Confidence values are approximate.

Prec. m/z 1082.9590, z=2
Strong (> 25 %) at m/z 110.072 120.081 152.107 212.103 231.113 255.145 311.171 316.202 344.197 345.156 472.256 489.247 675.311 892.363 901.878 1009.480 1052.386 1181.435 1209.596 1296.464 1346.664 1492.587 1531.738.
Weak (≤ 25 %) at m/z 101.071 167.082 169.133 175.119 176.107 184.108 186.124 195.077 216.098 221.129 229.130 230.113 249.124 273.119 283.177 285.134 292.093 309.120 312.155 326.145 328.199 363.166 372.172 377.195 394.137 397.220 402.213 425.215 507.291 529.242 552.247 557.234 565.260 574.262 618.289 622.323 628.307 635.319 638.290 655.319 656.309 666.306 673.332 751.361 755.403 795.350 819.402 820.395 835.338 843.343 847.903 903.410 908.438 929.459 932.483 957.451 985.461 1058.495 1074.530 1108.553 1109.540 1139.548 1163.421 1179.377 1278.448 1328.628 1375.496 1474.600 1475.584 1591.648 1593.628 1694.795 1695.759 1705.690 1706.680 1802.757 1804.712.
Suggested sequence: FTNPNVK(cr)DEC(cam)GC(cam)GESFHV
ID confidence: secure, 99%
Mods: crotonylation on K7, carbamidomethylation on C10 and carbamidomethylation on C12 | Formula: C92H133N25O32S2 | Monoisotopic mass: 2163.8990 Da | Error: +2.1 ppm | Share of listed intensity explained: 56% | Bond coverage: 15 of 17 | Protein match: Iron-binding protein IscA (iscA, P0AAD0) | Position in protein: 90-107 | Organism: Escherichia coli | Observed mass: 2163.903 Da
Peak assignments:
ion	m/z
y2	255.145
y3	402.213
y4	489.247
y5	618.289
y6	675.311
y7	835.338
y8	892.363
y9	1052.386
y10	1181.435
y11	1296.464
y12	1492.587
y13	1591.648
y14	1705.690
y15	1802.757
y15++	901.878
b2	249.124
b3	363.166
b5	574.262
b6	673.332
y10-H2O	1163.421
y11-H2O	1278.448
b2-H2O	231.113
b3-H2O	345.156
b5-NH3	557.234
b6-H2O	655.319
b6-NH3	656.309
a2	221.129
internal NP-CO	184.108
internal NP	212.103
internal TN	216.098
internal FH	285.134
internal PNV	311.171
internal K(cr)D	312.155
internal NPN	326.145
internal NPNV	425.215
internal PNVK(cr)	507.291
internal PNVK(cr)D	622.323
internal PNVK(cr)DE	751.361
immonium H	110.072
immonium F	120.081
y14 M+1	1706.680

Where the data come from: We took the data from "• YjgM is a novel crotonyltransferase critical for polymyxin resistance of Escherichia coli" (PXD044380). Sample from Escherichia coli. Experimental condition: material: whole-cell protein; genotype: wild type; extract: crotonyl-lysine peptide enrichment. Proteolysis was carried out with trypsin. The peptide ions were fragmented by HCD; the mass spectrometer was Q Exactive.